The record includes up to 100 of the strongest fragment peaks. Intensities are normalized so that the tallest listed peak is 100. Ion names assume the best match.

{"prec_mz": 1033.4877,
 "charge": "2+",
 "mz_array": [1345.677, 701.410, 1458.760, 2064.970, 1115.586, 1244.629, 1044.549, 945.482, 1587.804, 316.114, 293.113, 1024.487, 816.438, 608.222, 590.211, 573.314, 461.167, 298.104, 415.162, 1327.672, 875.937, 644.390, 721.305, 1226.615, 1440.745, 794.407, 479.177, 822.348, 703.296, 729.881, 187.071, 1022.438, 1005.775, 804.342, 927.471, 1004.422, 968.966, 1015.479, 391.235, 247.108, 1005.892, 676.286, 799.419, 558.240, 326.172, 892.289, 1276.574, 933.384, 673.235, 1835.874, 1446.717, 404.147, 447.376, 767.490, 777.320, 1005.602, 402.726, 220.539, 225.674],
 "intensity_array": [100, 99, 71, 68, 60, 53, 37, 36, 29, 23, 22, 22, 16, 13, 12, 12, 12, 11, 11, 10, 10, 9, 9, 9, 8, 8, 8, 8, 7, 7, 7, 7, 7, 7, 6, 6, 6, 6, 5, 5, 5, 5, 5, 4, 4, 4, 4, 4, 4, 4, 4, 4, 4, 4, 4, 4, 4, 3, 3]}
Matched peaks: 187.07 (b(2)); 293.11 (internal EY); 298.10 (b(3)-H2O); 316.11 (b(3)); 391.24 (y(3)); 461.17 (b(4)-H2O); 479.18 (b(4)); 590.21 (b(5)-H2O); 608.22 (b(5)); 644.39 (y(5)); 701.41 (y(6)); 703.30 (b(6)-H2O); 721.31 (b(6)); 729.88 (y(13)²⁺); 794.41 (y(14)²⁺); 804.34 (b(7)-H2O); 816.44 (y(7)); 822.35 (b(7)); 875.94 (y(15)²⁺); 927.47 (y(8)-H2O); 933.38 (b(8)-H2O); 945.48 (y(8)); 968.97 (y(17)²⁺); 1004.42 (b(9)-H2O); 1022.44 (b(9)); 1024.49 (parent-H2O²⁺); 1044.55 (y(9)); 1115.59 (y(10)); 1226.62 (y(11)-H2O); 1244.63 (y(11)); 1327.67 (y(12)-H2O); 1345.68 (y(12)); 1440.75 (y(13)-H2O); 1458.76 (y(13)); 1587.80 (y(14))
Peptide call: EGEYELTEAVEDGPRPFK
Estimated probability: 0.99
Molecular formula: C91H136N22O33 | Monoisotopic mass: 2064.9640 Da | Precursor mass error: -1.5 ppm | Explained intensity: 81% | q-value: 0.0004 | Source protein: Large ribosomal subunit protein uL18 (RPL5, P26321) | Location: 126-143 | Precursor neutral mass: 2064.961 Da

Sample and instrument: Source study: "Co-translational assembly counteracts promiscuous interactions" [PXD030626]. The analysed material came from Saccharomyces cerevisiae. Sample conditions: material: affinity pull-down eluate. Digest: trypsin. Instrument used: Orbitrap Fusion Lumos. Processing: isotope clusters collapsed and converted to charge 1; other peaks left as measured.